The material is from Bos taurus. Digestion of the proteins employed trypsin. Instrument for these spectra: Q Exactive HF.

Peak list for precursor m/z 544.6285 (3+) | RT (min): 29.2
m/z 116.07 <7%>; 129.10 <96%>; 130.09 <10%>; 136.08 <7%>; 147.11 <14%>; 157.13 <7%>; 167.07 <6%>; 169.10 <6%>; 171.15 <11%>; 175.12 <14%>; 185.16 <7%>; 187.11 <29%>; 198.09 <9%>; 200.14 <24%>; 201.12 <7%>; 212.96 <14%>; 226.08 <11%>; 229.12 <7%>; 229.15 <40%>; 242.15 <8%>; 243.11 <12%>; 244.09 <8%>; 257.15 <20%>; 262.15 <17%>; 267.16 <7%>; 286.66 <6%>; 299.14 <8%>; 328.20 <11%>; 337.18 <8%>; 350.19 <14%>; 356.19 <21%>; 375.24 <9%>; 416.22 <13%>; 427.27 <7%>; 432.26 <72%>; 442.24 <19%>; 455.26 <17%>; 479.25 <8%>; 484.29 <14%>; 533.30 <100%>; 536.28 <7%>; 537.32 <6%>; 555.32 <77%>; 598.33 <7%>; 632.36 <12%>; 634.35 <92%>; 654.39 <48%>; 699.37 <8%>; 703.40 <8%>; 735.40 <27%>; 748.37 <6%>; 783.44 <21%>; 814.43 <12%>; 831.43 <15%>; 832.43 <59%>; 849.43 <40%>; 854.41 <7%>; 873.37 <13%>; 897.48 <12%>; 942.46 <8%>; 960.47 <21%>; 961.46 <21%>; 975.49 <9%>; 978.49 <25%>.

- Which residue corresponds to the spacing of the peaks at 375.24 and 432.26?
  That is a gap of 57.02, so it matches glycine (G) (residue mass 57.02).

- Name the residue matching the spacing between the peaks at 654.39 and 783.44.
  The residue matching the gap of 129.05 is glutamate (E), residue mass 129.04.

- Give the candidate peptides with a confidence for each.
  AKGGGALVENTTTGLSR (99%)

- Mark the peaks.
  y1	175.12
b2	200.14
internal LS	201.12
internal EN-H2O	226.08
internal VE	229.12
internal GAL	242.15
internal GGGA	243.11
internal EN	244.09
y2	262.15
y5(2+)	267.16
y3	375.24
y8-H2O(2+)	416.22
y4	432.26
b6	442.24
y5	533.30
b7-H2O	537.32
b7	555.32
y6	634.35
b8	654.39
y7	735.40
b9	783.44
y8-H2O	831.43
y8	849.43
b10	897.48
y9-H2O	960.47
y9-NH3	961.46
y9	978.49

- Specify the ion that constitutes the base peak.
  m/z 533.30 is labelled y5, which refers to the last 5 residues (TGLSR), charge 1+.

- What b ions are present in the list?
  b2, b6, b7, b8, b9 and b10.

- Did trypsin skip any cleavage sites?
  Total missed: 1 (after K2).